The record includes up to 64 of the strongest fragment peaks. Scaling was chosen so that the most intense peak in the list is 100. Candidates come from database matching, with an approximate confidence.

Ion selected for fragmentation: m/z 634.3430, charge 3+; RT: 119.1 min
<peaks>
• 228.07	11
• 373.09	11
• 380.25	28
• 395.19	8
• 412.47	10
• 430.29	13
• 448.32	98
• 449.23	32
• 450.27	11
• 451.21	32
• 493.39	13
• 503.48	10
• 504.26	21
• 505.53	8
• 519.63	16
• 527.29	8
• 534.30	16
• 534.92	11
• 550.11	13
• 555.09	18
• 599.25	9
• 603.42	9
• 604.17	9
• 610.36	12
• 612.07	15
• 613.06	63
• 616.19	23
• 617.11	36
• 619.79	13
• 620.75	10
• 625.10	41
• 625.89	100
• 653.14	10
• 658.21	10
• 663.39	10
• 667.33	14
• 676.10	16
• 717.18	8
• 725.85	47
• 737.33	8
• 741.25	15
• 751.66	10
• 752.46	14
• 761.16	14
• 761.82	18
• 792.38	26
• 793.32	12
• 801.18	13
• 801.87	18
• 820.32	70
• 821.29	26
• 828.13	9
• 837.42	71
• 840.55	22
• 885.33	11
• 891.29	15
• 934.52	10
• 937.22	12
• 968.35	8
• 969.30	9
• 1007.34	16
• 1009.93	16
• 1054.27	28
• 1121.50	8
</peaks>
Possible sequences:
1. NLATAYDNFVELVANLK(+6.02) 99%
Matched intensity: 29% | Source protein: Programmed cell death 6-interacting protein (Pdcd6ip, Q9WU78) | Residues: 655-671 | Organism: Mus musculus | Neutral mass: 1900.007 Da | Stretches of unproven order: N1-L2, A5-N8, N15-K17
Matched peaks: y3 at 380.25; y4 at 451.21; y5 at 550.11; y6 at 663.39; y7 at 792.38; y9++ at 519.63; y13++ at 751.66; y14++ at 801.87; y15++ at 837.42; b2 at 228.07; b9++ at 505.53; b10++ at 555.09; b11++ at 619.79; b13++ at 725.85; b6-H2O at 616.19; b12-H2O++ at 667.33; b14-H2O++ at 752.46; y7 iso1 at 793.32

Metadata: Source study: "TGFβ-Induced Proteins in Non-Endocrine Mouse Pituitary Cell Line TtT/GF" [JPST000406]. The sample under study is from Mus musculus. Sample conditions: strain: TtT/GF; material: cultured cells; silac mix: vehicle (light) and TGFβ (heavy); fraction: fraction 3. The sample was digested using trypsin. Mass spectrometer: LTQ Orbitrap. The fragment scans are low resolution (about ±0.5 m/z).